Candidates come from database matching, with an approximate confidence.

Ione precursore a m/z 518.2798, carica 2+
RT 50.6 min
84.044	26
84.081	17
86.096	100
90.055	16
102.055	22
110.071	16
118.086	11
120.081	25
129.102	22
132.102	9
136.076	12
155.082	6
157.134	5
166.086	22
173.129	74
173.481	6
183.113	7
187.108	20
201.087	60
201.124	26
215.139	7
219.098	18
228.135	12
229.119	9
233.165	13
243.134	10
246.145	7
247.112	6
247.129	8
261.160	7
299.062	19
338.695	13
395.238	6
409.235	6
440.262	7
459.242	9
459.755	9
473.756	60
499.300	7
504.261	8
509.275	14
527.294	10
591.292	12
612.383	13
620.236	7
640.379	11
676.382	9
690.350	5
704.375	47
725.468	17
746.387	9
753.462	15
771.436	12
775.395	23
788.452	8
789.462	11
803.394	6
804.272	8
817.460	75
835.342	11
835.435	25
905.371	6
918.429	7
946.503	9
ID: SIM[+15.9949]RSLLEA
Confidence in the match: 99%
Formula: C43H78N12O15S | Monoisotopic mass: 1034.5430 Da | Explained intensity: 63% | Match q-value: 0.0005 | Protein: Phosphorylase b kinase gamma catalytic chain, liver/testis isoform (PHKG2, P15735) | Order not shown by the fragments: S1-I2, M3-R4
Assignments:
imm E-H2O	84.044
imm L/I	86.096
y_1	90.055
imm E	102.055
a_2	173.129
b_2-H2O	183.113
y_2-H2O	201.087
b_2	201.124
internal-LE-CO	215.139
y_2	219.098
internal-LE	243.134
b_7++	409.235
b_4-CH4SO	440.262
b_8++	473.756
b_4	504.261
precursor-H2O++	509.275
b_5-CH4SO	527.294
b_5	591.292
b_6-CH4SO	640.379
a_6	676.382
b_6	704.375
b_7-CH4SO	753.462
y_7-CH4SO	771.436
a_7	789.462
b_7	817.460
y_7	835.435
b_8	946.503

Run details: Source organism: Homo sapiens. Sample details: run type: fraction series; strain: SK-N-MC expressing HLA-A*02:01; material: cells; health: Ewing sarcoma; treatment: interferon gamma; dose: 100 IU/mL; time: 24 h; extract: HLA class I peptides (bb7.2 immunoprecipitation); fraction: 6. No enzymatic digestion preceded the measurement of these peptides. The peptide ions were fragmented by HCD; the mass spectrometer was Orbitrap Fusion.